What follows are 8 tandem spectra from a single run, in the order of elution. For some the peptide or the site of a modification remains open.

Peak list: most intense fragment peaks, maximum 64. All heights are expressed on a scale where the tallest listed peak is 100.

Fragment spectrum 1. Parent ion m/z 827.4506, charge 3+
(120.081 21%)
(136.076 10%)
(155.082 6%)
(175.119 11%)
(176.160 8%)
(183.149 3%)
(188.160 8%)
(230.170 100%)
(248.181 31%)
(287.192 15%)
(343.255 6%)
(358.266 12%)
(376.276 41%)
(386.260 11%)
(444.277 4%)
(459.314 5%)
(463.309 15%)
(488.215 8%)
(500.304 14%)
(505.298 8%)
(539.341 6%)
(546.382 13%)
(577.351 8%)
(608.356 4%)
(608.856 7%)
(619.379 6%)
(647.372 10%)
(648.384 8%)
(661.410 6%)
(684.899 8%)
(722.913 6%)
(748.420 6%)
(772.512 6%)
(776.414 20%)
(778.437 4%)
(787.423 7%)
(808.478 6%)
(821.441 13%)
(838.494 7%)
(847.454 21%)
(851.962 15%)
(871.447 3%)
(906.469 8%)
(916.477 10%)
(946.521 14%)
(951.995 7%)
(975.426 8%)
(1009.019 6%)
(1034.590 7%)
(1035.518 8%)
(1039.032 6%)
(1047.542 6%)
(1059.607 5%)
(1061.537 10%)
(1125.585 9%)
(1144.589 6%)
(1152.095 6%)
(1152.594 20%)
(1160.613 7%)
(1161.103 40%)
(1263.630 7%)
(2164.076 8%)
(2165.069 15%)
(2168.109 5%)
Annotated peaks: y1 = 376.276, y2 = 463.309, y3 = 577.351, y4 = 648.384, y6 = 906.469, y7 = 1035.518, y9 = 1263.630, y13 2+ = 851.962, y14 2+ = 916.477, b1 = 287.192, b2 = 386.260, b3 = 500.304, b4 = 647.372, b5 = 776.414, b6 = 847.454, b7 = 946.521, b8 = 1059.607, b9 2+ = 608.356, a2 = 358.266, a4 = 619.379, a5 = 748.420, imm(F) = 120.081, cleaved tag = 230.170, b9 2+ iso1 = 608.856
Match: (+229.16)-GVNFEAVLRVEEEEANSK(+229.16) isolated at M+2, firm
Explained intensity: 52% | Backbone bonds with an ion: 15 of 17 | Residues whose order the peaks leave open: V10-E11

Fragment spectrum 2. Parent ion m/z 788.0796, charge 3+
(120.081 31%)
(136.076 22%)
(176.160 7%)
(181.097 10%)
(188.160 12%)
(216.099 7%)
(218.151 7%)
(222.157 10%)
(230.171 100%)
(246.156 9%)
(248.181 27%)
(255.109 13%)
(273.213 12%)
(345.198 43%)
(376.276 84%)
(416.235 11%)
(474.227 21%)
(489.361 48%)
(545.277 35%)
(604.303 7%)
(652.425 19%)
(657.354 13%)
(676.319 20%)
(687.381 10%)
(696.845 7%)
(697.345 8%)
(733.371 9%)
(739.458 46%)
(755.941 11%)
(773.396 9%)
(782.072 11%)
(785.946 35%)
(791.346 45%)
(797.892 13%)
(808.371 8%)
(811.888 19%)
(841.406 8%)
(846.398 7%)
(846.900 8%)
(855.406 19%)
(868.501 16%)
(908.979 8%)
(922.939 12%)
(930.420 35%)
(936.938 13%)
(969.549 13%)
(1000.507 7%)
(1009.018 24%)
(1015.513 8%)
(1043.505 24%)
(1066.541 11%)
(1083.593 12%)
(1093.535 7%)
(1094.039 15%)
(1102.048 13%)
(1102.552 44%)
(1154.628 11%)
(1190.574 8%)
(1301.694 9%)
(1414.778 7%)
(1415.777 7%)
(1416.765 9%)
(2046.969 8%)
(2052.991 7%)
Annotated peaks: y1 = 376.276, y2 = 489.361, y3 = 652.425, y4 = 739.458, y5 = 868.501, y6 = 969.549, y7 = 1083.593, y8 = 1154.628, y9 = 1301.694, y10 = 1414.778, y11 2+ = 785.946, y13 2+ = 908.979, y15 2+ = 1009.018, b1 = 345.198, b2 = 416.235, b3 = 545.277, b4 = 676.319, b5 = 791.346, b6 2+ = 474.227, b8 2+ = 604.303, b10 2+ = 696.845, b12 2+ = 811.888, b13 2+ = 855.406, b14 2+ = 936.938, y15-NH3 2+ = 1000.507, b6-NH3 = 930.420, b7-NH3 = 1043.505, b8-NH3 = 1190.574, b13-H2O 2+ = 846.398, b13-NH3 2+ = 846.900, parent-NH3 3+ = 782.072, internal NT = 216.099, imm(F) = 120.081, imm(Y) = 136.076, cleaved tag = 230.171, b10 2+ iso1 = 697.345, y10 iso1 = 1415.777
Match: (+229.16)-DAEMDRIFANTESYLK(+229.16) isolated at M+1, firm
Explained intensity: 73% | Backbone bonds with an ion: 15 of 15 | Residues whose order the peaks leave open: none

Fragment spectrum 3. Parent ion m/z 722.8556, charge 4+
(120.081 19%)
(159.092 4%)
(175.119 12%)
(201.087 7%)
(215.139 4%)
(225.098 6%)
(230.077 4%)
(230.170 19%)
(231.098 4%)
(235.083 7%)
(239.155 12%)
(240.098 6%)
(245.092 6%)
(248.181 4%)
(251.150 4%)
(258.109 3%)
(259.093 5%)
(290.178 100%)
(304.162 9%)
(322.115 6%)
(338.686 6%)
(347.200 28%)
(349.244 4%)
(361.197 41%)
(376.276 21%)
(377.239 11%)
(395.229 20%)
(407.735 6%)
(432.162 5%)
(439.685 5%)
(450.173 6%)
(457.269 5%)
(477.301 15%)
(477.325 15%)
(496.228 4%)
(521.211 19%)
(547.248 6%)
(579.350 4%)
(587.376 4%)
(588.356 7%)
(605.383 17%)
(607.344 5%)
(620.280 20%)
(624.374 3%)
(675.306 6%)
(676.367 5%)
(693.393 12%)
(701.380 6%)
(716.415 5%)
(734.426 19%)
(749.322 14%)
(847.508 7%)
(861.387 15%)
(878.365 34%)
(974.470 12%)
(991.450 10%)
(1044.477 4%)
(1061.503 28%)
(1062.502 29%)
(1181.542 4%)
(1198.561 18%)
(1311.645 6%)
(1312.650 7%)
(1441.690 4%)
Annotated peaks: y1 = 175.119, y2 = 304.162, y4 = 547.248, y5 = 675.306, y6 = 861.387, y7 = 974.470, y8 = 1061.503, y10 = 1311.645, b1 = 377.239, y8-NH3 = 1044.477, b3-CH4SO = 607.344, b9-NH3 = 1181.542, a1 = 349.244, internal DGG = 230.077, imm(F) = 120.081, imm(W) = 159.092, cleaved tag = 230.170, y8 iso1 = 1062.502, y10 iso1 = 1312.650
Match: (+229.16)-FM(+15.99)FNIADGGFTELHSLWQNEER isolated at M+2, good
Explained intensity: 27% | Backbone bonds with an ion: 9 of 21 | Residues whose order the peaks leave open: M2-E12, L13-H14, N19-E20

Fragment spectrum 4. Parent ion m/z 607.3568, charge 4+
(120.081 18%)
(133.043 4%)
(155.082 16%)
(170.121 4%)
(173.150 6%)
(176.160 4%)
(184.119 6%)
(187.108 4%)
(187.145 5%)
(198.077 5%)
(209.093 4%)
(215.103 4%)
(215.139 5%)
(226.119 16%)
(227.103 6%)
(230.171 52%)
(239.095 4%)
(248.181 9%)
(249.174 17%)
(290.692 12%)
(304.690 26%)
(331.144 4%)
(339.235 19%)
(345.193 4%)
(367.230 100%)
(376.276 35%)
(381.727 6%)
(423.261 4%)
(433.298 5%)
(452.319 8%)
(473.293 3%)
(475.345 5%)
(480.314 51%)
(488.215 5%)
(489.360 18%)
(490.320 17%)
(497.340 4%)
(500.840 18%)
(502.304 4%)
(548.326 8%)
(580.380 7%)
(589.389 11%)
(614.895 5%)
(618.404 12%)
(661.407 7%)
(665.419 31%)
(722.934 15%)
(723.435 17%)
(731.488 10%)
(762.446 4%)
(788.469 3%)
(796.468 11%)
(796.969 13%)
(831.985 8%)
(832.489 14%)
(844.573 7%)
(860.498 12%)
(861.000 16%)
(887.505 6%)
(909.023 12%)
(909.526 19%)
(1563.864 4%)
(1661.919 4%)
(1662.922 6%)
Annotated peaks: y1 = 376.276, y2 = 489.360, y3 = 618.404, y4 = 731.488, y5 = 844.573, y6 2+ = 500.840, y8 2+ = 614.895, y9 2+ = 665.419, y10 2+ = 722.934, y11 2+ = 796.468, y12 2+ = 831.985, y13 2+ = 860.498, y14 2+ = 909.023, b1 = 367.230, b1 2+ = 184.119, b2 = 480.314, b3 2+ = 304.690, b5 = 762.446, b5 2+ = 381.727, a1 = 339.235, a2 = 452.319, a3 = 580.380, internal PG = 155.082, internal TL-CO = 187.145, internal TL = 215.139, internal QP = 226.119, internal PGAFD = 488.215, imm(F) = 120.081, cleaved tag = 230.171, y10 2+ iso1 = 723.435, y11 2+ iso1 = 796.969, y12 2+ iso1 = 832.489, y13 2+ iso1 = 861.000, y14 2+ iso1 = 909.526
Match: (+229.16)-HIQPGAFDTLDRLLELK(+229.16) isolated at M+2, firm
Explained intensity: 77% | Backbone bonds with an ion: 15 of 16 | Residues whose order the peaks leave open: L10-D11

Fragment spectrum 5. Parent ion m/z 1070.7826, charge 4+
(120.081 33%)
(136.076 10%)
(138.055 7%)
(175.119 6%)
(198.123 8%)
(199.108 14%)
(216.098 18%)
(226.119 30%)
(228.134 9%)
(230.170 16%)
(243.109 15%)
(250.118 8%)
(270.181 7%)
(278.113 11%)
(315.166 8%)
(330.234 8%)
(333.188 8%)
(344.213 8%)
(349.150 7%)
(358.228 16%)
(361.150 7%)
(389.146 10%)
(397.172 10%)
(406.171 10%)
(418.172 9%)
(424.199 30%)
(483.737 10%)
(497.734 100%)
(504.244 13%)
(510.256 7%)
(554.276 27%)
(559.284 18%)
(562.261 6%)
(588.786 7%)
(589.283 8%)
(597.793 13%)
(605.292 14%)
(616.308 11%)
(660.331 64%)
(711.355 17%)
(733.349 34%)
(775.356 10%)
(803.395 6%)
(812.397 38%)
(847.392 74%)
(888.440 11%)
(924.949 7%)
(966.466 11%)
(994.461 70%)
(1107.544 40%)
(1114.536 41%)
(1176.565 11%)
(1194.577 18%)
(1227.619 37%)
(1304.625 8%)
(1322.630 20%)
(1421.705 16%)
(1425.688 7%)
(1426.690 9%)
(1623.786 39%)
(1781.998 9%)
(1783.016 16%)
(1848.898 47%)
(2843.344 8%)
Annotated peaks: y1 = 175.119, y3 = 333.188, y5 = 559.284, y6 = 660.331, y7 = 775.356, y8 = 888.440, y10 = 1114.536, y11 = 1227.619, b1 = 344.213, b2 = 504.244, b3 = 605.292, b4 = 733.349, b5 = 847.392, b6 = 994.461, b7 = 1107.544, b8 = 1194.577, b9 = 1322.630, b10 = 1421.705, y13-H2O = 1425.688, y15-CH4SO = 1623.786, y17-CH4SO = 1848.898, b8-H2O = 1176.565, b9-H2O = 1304.625, a6 = 966.466, internal PQ-CO = 198.123, internal TP = 199.108, internal SQ = 216.098, internal PQ = 226.119, internal QV = 228.134, internal QN = 243.109, internal NY-CO = 250.118, internal VLG = 270.181, internal NY = 278.113, internal SQV = 315.166, internal NYA = 349.150, internal QNY = 406.171, imm(F) = 120.081, imm(Y) = 136.076, cleaved tag = 230.170, y13-H2O iso1 = 1426.690
Match: (+229.16)-NC(+57.02)TQNFLSQVLGVQNYASIPQPM(+15.99)TDLPELDTPESAR isolated at M+1, fair; or (+229.16)-NC(+57.02)TQNFLSQVLGVQNYASIP(+15.99)QPMTDLPELDTPESAR isolated at M+1, speculative; or (+229.16)-NC(+57.02)TQNFLSQVLGVQNYASIPQP(+15.99)MTDLPELDTPESAR isolated at M+1, speculative

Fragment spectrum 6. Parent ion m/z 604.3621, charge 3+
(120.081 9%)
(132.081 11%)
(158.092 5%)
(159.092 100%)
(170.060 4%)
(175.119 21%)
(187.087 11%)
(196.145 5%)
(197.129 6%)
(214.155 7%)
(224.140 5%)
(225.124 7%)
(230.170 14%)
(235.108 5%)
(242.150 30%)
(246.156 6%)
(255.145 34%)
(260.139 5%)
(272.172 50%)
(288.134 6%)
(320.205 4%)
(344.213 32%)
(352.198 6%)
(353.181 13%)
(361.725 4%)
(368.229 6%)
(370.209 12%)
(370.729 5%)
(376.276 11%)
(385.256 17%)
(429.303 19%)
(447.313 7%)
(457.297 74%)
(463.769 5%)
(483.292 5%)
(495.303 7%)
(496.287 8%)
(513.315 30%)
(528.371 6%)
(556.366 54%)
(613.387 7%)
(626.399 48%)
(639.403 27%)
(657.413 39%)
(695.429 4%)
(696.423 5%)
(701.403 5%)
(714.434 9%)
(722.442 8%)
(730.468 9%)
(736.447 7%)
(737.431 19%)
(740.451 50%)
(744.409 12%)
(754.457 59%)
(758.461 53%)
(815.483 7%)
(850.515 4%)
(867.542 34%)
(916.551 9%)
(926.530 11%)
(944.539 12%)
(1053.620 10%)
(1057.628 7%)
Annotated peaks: y1 = 175.119, y2 = 272.172, y3 = 385.256, y4 = 513.315, y5 = 626.399, y6 = 754.457, y7 = 867.542, y8 = 1053.620, b1 = 344.213, b2 = 457.297, b3 = 556.366, b4 = 657.413, b5 = 758.461, b6 = 944.539, b7 = 1057.628, y1-NH3 = 158.092, y2-NH3 = 255.145, y3-NH3 = 368.229, y4-H2O = 495.303, y4-NH3 = 496.287, y6-NH3 = 737.431, y7-NH3 = 850.515, b4-H2O = 639.403, b5-H2O = 740.451, b6-H2O = 926.530, a2 = 429.303, a3 = 528.371, a5 = 730.468, a6 = 916.551, internal LQ-CO = 214.155, internal LQ = 242.150, internal TW-CO = 260.139, internal TW = 288.134, internal QLQ = 370.209, internal LQLQ = 483.292, imm(W) = 159.092, cleaved tag = 230.170
Match: (+229.16)-NLVTTWLQLQIPR, firm
Precursor error: -1.3 ppm | Explained intensity: 83% | Backbone bonds with an ion: 12 of 12 | Residues whose order the peaks leave open: none

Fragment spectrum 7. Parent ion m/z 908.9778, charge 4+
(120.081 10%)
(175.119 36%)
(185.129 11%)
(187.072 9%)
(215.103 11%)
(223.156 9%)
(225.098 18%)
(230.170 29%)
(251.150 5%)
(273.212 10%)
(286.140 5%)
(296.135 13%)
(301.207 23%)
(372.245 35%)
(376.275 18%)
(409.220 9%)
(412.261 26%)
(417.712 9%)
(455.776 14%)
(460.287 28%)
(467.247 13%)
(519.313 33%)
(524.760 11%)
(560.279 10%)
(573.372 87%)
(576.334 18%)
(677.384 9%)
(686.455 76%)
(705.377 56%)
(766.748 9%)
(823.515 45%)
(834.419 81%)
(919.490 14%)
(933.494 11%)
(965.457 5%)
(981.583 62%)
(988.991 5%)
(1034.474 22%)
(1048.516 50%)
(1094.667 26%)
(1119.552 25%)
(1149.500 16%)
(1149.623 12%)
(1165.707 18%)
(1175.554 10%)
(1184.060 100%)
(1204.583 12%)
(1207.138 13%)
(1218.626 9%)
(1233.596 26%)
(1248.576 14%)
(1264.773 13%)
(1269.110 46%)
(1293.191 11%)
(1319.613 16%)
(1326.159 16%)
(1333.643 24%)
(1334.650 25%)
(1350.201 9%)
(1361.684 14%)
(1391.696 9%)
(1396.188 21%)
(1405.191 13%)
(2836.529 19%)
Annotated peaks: y1 = 175.119, y4 = 460.287, y5 = 573.372, y6 = 686.455, y7 = 823.515, y7 2+ = 412.261, y8 2+ = 455.776, y9 = 981.583, y10 = 1094.667, y11 = 1165.707, y12 = 1264.773, y22 2+ = 1149.623, y22 3+ = 766.748, y23 2+ = 1207.138, b1 = 301.207, b2 = 372.245, b3 = 519.313, b4 = 576.334, b5 = 705.377, b6 = 834.419, b7 = 933.494, b8 = 1048.516, b9 = 1119.552, b10 = 1218.626, b11 = 1333.643, b17 2+ = 988.991, b21 2+ = 1184.060, b22 2+ = 1233.596, b23 2+ = 1269.110, b21-NH3 2+ = 1175.554, b26-NH3 2+ = 1396.188, a1 = 273.212, a5 = 677.384, internal AL = 185.129, internal GE = 187.072, internal VD = 215.103, internal HI-CO = 223.156, internal SH = 225.098, internal HI = 251.150, internal VDA = 286.140, internal ASH = 296.135, internal LASH = 409.220, imm(F) = 120.081, cleaved tag = 230.170, b11 iso1 = 1334.650
Match: (+229.16)-AAFGEEVDAVDTGISRETSSDVALASHILTALR isolated at M+2, firm
Explained intensity: 83% | Backbone bonds with an ion: 22 of 32 | Residues whose order the peaks leave open: T12-E17, T18-D21, T30-L32

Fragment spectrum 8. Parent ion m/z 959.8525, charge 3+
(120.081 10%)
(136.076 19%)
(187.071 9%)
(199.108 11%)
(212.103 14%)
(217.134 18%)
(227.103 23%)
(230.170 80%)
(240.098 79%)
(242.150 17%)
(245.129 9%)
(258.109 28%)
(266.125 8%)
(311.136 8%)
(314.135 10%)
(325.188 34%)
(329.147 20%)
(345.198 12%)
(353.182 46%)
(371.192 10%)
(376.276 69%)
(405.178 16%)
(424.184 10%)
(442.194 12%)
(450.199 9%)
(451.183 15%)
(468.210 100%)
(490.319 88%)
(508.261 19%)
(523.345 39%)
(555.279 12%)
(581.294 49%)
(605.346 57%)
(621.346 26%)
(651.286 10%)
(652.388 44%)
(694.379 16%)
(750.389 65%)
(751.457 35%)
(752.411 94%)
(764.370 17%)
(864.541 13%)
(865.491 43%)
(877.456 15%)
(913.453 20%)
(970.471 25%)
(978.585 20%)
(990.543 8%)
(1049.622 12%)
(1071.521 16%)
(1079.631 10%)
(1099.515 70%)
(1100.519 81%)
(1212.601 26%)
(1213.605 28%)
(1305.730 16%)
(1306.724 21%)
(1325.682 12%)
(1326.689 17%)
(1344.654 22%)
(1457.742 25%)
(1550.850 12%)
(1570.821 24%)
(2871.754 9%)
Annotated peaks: y1 = 376.276, y2 = 523.345, y3 = 652.388, y4 = 751.457, y5 = 864.541, y7 = 1079.631, y9 = 1305.730, b1 = 345.198, b2 = 508.261, b3 = 621.346, b4 = 750.389, b5 = 913.453, b6 = 970.471, b7 = 1099.515, b8 = 1212.601, b9 = 1325.682, a7 = 1071.521, internal PES = 314.135, internal PESQ = 442.194, internal PESQL = 555.279, imm(F) = 120.081, imm(Y) = 136.076, cleaved tag = 230.170, b7 iso1 = 1100.519, b8 iso1 = 1213.605, y9 iso1 = 1306.724, b9 iso1 = 1326.689
Match: (+229.16)-DYLEYGEILPFPESQLVEFK(+229.16) isolated at M+3, firm
Explained intensity: 45% | Backbone bonds with an ion: 16 of 19 | Residues whose order the peaks leave open: P10-F11, P12-E13, S14-Q15

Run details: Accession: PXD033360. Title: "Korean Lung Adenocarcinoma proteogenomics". Sample source (organism): Homo sapiens. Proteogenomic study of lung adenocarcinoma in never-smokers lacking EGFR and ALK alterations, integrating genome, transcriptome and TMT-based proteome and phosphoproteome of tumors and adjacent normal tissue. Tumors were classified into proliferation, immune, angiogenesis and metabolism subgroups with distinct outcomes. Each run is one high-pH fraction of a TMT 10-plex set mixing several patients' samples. Recorded for this sample: material: lung tissue; clinical group: never-smoker lung adenocarcinoma without EGFR or ALK alteration; extract: tryptic peptides, high-pH reversed-phase fraction, global proteome; fraction: 12. Enzyme: trypsin. Spectra from Q Exactive, fragmentation method HCD.